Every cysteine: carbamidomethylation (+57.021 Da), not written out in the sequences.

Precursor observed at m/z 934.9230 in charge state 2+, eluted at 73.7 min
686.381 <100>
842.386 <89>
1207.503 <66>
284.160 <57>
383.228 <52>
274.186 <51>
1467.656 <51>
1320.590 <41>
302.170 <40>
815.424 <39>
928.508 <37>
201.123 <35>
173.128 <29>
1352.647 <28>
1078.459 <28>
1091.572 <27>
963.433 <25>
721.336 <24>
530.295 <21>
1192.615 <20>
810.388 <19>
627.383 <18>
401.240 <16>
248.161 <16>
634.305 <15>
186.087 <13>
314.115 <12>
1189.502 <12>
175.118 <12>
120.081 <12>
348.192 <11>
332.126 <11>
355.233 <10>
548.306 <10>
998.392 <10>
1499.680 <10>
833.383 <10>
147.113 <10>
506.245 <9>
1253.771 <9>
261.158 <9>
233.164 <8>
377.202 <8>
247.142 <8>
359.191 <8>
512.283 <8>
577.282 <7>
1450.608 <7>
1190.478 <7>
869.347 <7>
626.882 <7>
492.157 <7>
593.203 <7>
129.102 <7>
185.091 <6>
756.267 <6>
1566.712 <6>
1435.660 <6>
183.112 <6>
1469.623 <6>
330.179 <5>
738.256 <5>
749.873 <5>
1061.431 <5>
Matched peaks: 175.118 y1; 274.186 y2; 686.381 y6; 815.424 y7; 928.508 y8; 1091.572 y9; 1192.615 y10; 1352.647 y11; 1499.680 y12; 842.386 y14++; 186.087 b2; 810.388 y14-CH4SO++; 833.383 y14-H2O++; 314.115 internal PSM(ox)-H2O; 332.126 internal PSM(ox); 492.157 internal PSM(ox)C; 593.203 internal PSM(ox)CT; 756.267 internal PSM(ox)CTY
First choice: ANPSM(ox)CTYLEPSLDVR (90%)
PTMs: oxidation on M5; Precursor error: -6.9 ppm; Share of listed intensity explained: 39%; Backbone bonds with an ion: 10 of 15; Residues the ladder does not order: A1-N2, P3-S4, P11-D14
Probably co-isolated: SLTVFIEDNQSGAEETK (2+, m/z 934.45): 147.113 y1; 201.123 b2; 248.161 y2; 302.170 b3; 377.202 y3; 401.240 b4; 506.245 y4; 548.306 b5; 577.282 y5; 634.305 y6; 721.336 y7; 963.433 y9; 1078.459 y10; 1207.503 y11; 1320.590 y12; 1467.656 y13

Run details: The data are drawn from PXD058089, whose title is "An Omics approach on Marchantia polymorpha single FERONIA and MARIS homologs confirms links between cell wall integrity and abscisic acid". The sample was taken from Marchantia polymorpha. The sample was digested using trypsin. Spectra were acquired by HCD fragmentation; the instrument was Q Exactive Plus.